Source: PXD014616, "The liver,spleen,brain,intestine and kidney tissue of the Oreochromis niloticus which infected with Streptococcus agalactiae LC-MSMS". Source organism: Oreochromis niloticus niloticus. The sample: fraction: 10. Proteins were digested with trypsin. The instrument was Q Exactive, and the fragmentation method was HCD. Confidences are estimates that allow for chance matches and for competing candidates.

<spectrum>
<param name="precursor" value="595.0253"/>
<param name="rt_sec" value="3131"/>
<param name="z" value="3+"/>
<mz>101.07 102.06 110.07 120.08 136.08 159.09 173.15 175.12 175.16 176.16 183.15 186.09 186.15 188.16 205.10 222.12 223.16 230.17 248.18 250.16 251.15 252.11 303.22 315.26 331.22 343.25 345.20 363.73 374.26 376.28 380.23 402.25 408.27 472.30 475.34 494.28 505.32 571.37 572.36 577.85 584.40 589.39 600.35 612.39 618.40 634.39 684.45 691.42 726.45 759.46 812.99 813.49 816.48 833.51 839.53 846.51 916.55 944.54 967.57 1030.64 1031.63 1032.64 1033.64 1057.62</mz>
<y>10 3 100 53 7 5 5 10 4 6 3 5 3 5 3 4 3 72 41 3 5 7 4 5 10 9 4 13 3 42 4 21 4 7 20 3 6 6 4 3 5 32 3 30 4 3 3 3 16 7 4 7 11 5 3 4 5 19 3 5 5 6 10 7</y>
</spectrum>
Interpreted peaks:
101.07  imm Q
110.07  imm H
120.08  imm F
186.09  internal GQ
205.10  internal FG
223.16  internal LH-CO
230.17  cleaved tag
251.15  internal LH
252.11  internal HN
303.22  a1
331.22  b1
363.73  y4++
374.26  a2
376.28  y1
402.25  b2
475.34  y2
572.36  y3-NH3
584.40  a4
589.39  y3
612.39  b4
726.45  y4
759.46  b5
816.48  b6
839.53  y5
916.55  a7
944.54  b7
1057.62  b8
Rank 1: (+229.16)-TAPLFGQLHNVK(+229.16) [99%]
Formula: C77[13C]8H137N19[15N]2O20
Calculated monoisotopic mass: 1782.0558 Da
Precursor error: -1.0 ppm
Protein's organism: Oreochromis niloticus
Observed mass: 1782.054 Da
Order not fixed by the main ion series: P3-L4